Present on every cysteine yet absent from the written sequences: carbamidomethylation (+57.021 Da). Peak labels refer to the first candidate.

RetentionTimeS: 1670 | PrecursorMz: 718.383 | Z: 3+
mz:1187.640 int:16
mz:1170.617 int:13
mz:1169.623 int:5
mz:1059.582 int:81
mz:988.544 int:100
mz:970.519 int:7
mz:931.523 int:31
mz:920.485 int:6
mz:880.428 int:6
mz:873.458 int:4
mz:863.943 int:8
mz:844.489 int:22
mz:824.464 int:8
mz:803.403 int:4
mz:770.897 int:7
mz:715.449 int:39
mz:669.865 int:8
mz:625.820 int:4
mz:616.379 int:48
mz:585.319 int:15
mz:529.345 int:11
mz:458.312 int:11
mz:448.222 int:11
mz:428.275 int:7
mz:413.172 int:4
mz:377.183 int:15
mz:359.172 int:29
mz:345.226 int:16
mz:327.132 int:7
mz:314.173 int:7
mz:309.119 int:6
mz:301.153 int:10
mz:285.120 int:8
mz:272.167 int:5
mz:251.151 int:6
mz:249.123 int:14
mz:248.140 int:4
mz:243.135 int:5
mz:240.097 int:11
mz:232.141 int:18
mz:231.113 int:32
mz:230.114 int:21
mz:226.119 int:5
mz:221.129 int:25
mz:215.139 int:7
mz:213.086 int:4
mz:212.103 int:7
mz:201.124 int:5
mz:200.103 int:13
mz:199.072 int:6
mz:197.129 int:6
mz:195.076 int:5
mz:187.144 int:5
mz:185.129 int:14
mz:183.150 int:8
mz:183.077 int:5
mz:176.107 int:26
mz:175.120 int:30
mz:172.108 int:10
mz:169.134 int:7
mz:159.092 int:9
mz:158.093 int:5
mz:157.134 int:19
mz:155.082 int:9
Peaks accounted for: a2 at 157.134; y1-17 at 158.093; y1 at 175.120; b2 at 185.129; b3 at 314.173; y3 at 428.275; y12^2+ at 669.865; y14^2+ at 770.897; y16^2+ at 863.943; y7-17 at 880.428; y17^2+ at 920.485
Peptide: ALELSVSDTGIGIPEQDRPR (confidence 90%)
Modifications: none
Chemical formula: C91H153N27O33
Theoretical neutral mass: 2152.1124 Da
Intensity explained: 13%
Cleavages seen: 7 of 19
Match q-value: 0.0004
Species: Nitrospira moscoviensis
Stretches of unproven order: A1-L2, S5-V6, S7-D8, T9-D17, R18-P19

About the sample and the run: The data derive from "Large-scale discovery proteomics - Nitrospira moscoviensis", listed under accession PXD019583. The sample was obtained from Nitrospira moscoviensis. Proteolytic enzyme: trypsin. Spectrometer: Q Exactive.